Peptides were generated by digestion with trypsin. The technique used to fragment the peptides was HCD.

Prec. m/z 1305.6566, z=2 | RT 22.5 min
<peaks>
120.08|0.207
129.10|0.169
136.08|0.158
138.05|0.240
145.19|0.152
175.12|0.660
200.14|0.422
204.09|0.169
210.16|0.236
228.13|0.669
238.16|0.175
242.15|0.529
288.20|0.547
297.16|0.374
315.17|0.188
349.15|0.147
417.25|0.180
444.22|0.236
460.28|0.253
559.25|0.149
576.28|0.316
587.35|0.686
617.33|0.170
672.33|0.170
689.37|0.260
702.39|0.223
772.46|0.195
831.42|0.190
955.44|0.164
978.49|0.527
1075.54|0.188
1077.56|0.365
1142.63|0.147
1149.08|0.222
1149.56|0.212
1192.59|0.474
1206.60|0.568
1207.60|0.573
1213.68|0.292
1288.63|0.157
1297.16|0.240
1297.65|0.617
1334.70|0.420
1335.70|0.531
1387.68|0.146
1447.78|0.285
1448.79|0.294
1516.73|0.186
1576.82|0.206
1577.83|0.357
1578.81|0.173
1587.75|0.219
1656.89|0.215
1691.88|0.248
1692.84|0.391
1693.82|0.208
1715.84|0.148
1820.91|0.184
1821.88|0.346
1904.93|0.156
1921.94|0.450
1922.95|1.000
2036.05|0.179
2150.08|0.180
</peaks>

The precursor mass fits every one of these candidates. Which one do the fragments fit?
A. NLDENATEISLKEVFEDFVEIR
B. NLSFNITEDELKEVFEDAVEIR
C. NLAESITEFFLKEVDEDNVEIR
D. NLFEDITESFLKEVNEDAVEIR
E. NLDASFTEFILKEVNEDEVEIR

B = NLSFNITEDELKEVFEDAVEIR. Totals of matched b and y ions: 4 for A, 17 for B, 4 for C, 6 for D and 4 for E.

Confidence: 99%
Annotation:
175.12	y1+
288.20	y2+
417.25	y3+
587.35	y5+
831.42	y7+
978.49	y8+
1077.56	y9+
1206.60	y10+
1334.70	y11+
1447.78	y12+
1576.82	y13+
1820.91	y15+
1921.94	y16+
228.13	b2+
315.17	b3+
576.28	b5+
689.37	b6+
1904.93	y16-NH3+
297.16	b3-H2O+
444.22	b4-H2O+
559.25	b5-NH3+
672.33	b6-NH3+
1387.68	b12-NH3+
1516.73	b13-NH3+
200.14	a2+
1297.16	precursor-NH3++
349.15	int. SFN
120.08	imm. F
1207.60	y10+ isotope
1335.70	y11+ isotope
1448.79	y12+ isotope
1577.83	y13+ isotope
1922.95	y16+ isotope